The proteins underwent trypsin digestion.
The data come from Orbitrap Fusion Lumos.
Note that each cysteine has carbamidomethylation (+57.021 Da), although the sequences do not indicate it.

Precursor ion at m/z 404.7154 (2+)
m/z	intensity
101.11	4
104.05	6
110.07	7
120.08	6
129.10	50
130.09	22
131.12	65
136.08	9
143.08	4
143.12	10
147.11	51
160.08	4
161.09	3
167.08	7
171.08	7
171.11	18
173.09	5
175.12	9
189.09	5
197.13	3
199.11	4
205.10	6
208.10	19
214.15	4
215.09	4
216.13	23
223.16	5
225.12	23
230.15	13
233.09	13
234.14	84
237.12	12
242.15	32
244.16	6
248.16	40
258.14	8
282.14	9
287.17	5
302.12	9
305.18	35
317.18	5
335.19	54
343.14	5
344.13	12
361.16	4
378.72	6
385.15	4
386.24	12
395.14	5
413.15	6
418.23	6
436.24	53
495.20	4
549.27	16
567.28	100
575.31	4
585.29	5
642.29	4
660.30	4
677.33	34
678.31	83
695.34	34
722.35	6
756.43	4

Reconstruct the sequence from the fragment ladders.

Given a precursor m/z of 404.7154 and a charge of 2+, the neutral mass equals 807.416 Da.

The y ions, taken from the C-terminus, build up from water plus a proton (19.018):
y1 147.11: +128.09 = K
y2 248.16: +101.05 = T
y3 335.19: +87.03 = S
y4 436.24: +101.05 = T
y5 567.28: +131.04 = M
y6 695.34: +128.06 = Q
End of the y ladder to MH+: 113.08 = L/I

LQMTSTK matches; calculated mass 807.416 Da. Note that the steps do not separate L from I.

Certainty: 0.99
Ion assignments:
101.11,imm. K
104.05,imm. M
129.10,y1-H2O
130.09,y1-NH3
147.11,y1
161.09,internal TS-CO
171.08,internal TS-H2O
189.09,internal TS
205.10,internal MT-CO
214.15,a2
215.09,internal MT-H2O
225.12,b2-NH3
230.15,y2-H2O
233.09,internal MT
242.15,b2
248.16,y2
317.18,y3-H2O
335.19,y3
343.14,internal QMT-H2O
361.16,internal QMT
418.23,y4-H2O
436.24,y4
549.27,y5-H2O
567.28,y5
677.33,y6-H2O
678.31,y6-NH3
695.34,y6